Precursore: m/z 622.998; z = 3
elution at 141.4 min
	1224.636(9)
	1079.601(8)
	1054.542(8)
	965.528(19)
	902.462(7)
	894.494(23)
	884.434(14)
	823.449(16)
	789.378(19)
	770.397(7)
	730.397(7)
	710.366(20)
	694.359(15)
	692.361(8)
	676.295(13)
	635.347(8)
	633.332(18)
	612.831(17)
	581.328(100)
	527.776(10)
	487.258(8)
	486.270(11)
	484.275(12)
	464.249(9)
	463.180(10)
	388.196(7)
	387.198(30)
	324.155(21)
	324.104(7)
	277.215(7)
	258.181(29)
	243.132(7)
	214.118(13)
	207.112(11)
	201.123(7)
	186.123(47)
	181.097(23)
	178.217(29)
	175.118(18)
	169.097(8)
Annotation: 484.28 y4, 581.33 y5 +P, 710.37 y6 +E, 823.45 y7 +L, 894.49 y8 +A, 965.53 y9 +A, 214.12 b2 +NV, 676.30 b6, 789.38 b7 +I, 902.46 b8 +L, 692.36 y6-H2O, 186.12 a2, 243.13 LE internal, 324.16 EPP internal, 463.18 FDEA internal
Sequence: NVFDEAILAALEPPE[+14.0157]PK, 40% / NVFDEAILAALEPPEPK[+14.0157], 20%
Measured neutral mass: 1865.972 Da

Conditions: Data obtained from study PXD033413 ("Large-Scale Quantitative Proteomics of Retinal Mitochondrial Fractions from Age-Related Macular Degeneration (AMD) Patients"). The analysed material came from Homo sapiens. The digestion used trypsin. Which instrument? Orbitrap Fusion Lumos.